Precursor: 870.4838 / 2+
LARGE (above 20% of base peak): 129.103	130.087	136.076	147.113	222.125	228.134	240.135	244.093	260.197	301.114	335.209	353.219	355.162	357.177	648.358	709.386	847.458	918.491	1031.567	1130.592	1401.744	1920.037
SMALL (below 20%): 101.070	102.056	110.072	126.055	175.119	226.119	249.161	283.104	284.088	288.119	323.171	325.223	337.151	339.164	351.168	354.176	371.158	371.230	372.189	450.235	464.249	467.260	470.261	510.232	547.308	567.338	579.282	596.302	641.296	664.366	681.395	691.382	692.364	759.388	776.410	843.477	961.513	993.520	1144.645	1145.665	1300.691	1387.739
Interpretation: (pyro)-QKINELIAAQTGTEIK
P(correct): 99%
Mods: cyclisation to pyroglutamate on the N-terminus; Molecular formula: C76H130N20O26; Monoisotopic mass: 1738.9465 Da; Matched intensity: 71%; Cleavages seen: 12 of 15; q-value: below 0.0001; Neutral mass: 1738.953 Da
Identified fragments: imm(Q) (101.070); imm(E) (102.056); y1-H2O (129.103); y1-NH3 (130.087); y1 (147.113); b2-H2O (222.125); int IN (228.134); b2 (240.135); int NE (244.093); y2 (260.197); int GTE (288.119); a3 (325.223); b3-H2O (335.209); int INE-H2O (339.164); b3 (353.219); int INE (357.177); y3-H2O (371.230); int AAQT (372.189); b4-NH3 (450.235); b4 (467.260); int INEL (470.261); y5 (547.308); b5-NH3 (579.282); b5 (596.302); y6 (648.358); a6 (681.395); b6-H2O (691.382); b6-NH3 (692.364); b6 (709.386); y7-NH3 (759.388); y7 (776.410); y8 (847.458); y9 (918.491); y10 (1031.567); y11 (1144.645); y13 (1387.739)
Another precursor seems to contribute: QGDVQPPPQM(ox)ITGIGTEYIHGVVR, 3+, precursor 870.11. Ions: y1 (175.119); b3 (301.114); y5 (567.338); y7 (843.477); y10 (1130.592); y12 (1300.691); y13 (1401.744)

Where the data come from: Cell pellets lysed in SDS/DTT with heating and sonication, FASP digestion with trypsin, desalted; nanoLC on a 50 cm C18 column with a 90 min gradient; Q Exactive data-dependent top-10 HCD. Sample details: material: cell pellet. Digestion was done with trypsin. Data acquired on Q Exactive.